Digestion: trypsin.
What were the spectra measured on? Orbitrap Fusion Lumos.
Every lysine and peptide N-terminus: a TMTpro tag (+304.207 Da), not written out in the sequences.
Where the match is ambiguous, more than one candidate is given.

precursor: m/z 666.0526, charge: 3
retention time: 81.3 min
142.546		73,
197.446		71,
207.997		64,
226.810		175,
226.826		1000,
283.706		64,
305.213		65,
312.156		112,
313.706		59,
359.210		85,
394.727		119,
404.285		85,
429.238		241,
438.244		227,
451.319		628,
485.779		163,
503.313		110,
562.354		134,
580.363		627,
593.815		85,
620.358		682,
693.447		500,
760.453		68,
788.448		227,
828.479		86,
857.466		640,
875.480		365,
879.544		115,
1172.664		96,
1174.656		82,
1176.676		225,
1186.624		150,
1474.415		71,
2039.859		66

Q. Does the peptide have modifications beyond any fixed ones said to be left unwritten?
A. None to report.

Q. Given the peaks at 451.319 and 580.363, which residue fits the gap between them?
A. The residue mass of glutamate (E) is 129.043, which matches the gap of 129.044.

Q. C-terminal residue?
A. K, lysine.

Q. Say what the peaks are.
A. y1 at 451.319 | y2 at 580.363 | y3 at 693.447 | y5 at 879.544 | b1 at 404.285 | b3 at 620.358 | b5 at 788.448 | b6 at 875.480 | y2-H2O at 562.354 | b6-H2O at 857.466 | b9-H2O at 1186.624 | a5 at 760.453 | int(IESV) at 429.238 | intact tag at 305.213

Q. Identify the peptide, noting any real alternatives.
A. VTDPASIESVLEK
Certainty: firm

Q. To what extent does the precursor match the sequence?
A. -1.3 ppm, based on a calculated m/z of 666.0534.